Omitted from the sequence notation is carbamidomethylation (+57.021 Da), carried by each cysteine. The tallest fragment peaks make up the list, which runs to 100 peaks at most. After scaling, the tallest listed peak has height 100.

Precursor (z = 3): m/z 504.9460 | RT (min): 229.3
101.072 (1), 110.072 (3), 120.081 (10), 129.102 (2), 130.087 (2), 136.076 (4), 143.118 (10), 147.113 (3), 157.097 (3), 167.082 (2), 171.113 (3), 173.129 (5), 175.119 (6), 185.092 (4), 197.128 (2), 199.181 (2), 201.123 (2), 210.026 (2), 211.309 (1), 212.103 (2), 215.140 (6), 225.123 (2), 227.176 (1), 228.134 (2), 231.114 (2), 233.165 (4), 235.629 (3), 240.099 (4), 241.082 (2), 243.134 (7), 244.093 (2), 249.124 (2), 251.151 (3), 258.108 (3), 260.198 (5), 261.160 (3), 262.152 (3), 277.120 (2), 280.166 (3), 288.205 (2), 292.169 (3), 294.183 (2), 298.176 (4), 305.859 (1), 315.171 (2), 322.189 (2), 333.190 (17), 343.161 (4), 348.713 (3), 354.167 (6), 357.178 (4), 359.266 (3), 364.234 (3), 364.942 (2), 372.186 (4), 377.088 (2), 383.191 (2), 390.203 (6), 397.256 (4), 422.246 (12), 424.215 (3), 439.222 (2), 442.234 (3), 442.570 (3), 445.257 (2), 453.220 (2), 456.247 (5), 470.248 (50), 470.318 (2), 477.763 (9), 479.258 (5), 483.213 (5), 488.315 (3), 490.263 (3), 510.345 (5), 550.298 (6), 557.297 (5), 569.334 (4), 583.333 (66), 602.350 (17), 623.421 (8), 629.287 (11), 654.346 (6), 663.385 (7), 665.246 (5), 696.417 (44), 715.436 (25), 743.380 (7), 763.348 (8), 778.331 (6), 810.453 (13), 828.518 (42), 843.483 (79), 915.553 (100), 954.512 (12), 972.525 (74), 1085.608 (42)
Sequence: GLQELEFLLHASR 99%
Modified residues: none
Calculated monoisotopic mass: 1511.8096 Da
Precursor error: +4.3 ppm
Explained intensity: 56%
Bond coverage: 10 of 12
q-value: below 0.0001
Taxon: Toxoplasma gondii
Measured neutral mass: 1511.816 Da
Order not shown by the fragments: G1-L2, Q3-E4
Explained peaks: 101.072 -> imm. Q, 110.072 -> imm. H, 120.081 -> imm. F, 143.118 -> a2, 171.113 -> b2, 175.119 -> y1, 199.181 -> internal LL-CO, 215.140 -> internal EL-CO, 225.123 -> internal EL-H2O, 227.176 -> internal LL, 233.165 -> internal FL-CO, 235.629 -> y4++, 240.099 -> internal QE-H2O, 243.134 -> internal EL, 249.124 -> internal EF-CO, 251.151 -> internal LH, 258.108 -> internal QE, 261.160 -> internal FL, 262.152 -> y2, 277.120 -> internal EF, 292.169 -> y5++, 322.189 -> internal LHA, 333.190 -> y3, 348.713 -> y6++, 364.234 -> internal LLH, 390.203 -> internal LEF, 422.246 -> y7++, 453.220 -> y4-NH3, 470.248 -> y4, 477.763 -> y8-H2O++, 583.333 -> y5, 696.417 -> y6, 843.483 -> y7, 954.512 -> y8-H2O, 972.525 -> y8, 1085.608 -> y9

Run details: The study covers Homo sapiens and Toxoplasma gondii RH. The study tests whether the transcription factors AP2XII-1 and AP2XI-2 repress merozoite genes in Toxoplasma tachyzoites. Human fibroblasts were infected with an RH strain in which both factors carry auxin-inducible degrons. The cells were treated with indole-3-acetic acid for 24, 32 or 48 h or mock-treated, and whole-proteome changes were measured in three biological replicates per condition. Infected human fibroblasts were lysed in cell lysis buffer. Proteins were stacked on a NuPAGE gel and digested in-gel with trypsin. NanoLC-MS/MS used a 200 cm µPAC column, a 360-min gradient and a Q Exactive HF. The sample: strain: RH AP2XII-1 mAID / AP2XI-2 mAID; material: infected human foreskin fibroblast cells; genotype: AP2XII-1 and AP2XI-2 conditional double knockdown (auxin-inducible degron); treatment: indole-3-acetic acid (AP2 depletion); time: 48 h; medium: DMEM with 10% fetal bovine serum. Protease used: trypsin. Source instrument: Q Exactive HF.